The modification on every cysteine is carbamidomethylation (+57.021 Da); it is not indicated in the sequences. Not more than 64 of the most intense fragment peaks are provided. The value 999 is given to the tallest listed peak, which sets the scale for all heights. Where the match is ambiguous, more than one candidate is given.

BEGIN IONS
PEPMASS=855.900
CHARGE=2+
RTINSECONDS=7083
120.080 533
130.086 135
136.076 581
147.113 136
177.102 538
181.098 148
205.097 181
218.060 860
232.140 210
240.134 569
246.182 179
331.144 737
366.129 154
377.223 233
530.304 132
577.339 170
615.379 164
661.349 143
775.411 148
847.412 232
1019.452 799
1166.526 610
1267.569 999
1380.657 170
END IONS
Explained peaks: 232.140 [y2 +GR], 530.304 [y5 +GQL], 661.349 [y6 +M], 847.412 [y8 +GE], 1019.452 [y10 +GD], 1166.526 [y11 +F], 1267.569 [y12 +T], 1380.657 [y13 +L], 218.060 [b2 +GC], 331.144 [b3 +L], 177.102 [internal FG-CO], 205.097 [internal FG], 120.080 [immonium F]
Matches:
1) GCLLTFGDGEMGQLGR (99%)
PTMs: only the fixed ones
Molecular formula: C71H115N21O24S2
Monoisotopic mass: 1709.7865 Da
Share of listed intensity explained: 70%
Bonds covered: 9 of 15
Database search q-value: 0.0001
Protein match: Regulator of chromosome condensation (ran-3, Q18211)
Protein positions: 319-334
Protein's organism: Caenorhabditis elegans
Neutral mass: 1709.785 Da
Stretches of unproven order: G1-C2, G7-D8, G9-E10, G12-L14, G15-R16

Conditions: Sample origin: Caenorhabditis elegans. Sample conditions: material: whole animals, neuronal proteins labelled by TurboID; genotype: pkc-1(nj3) loss of function; pan-neuronal TurboID; time: young adult; extract: streptavidin-enriched proteins, total peptides. Proteolysis was carried out with trypsin. Spectra were recorded on Q Exactive HF using HCD fragmentation.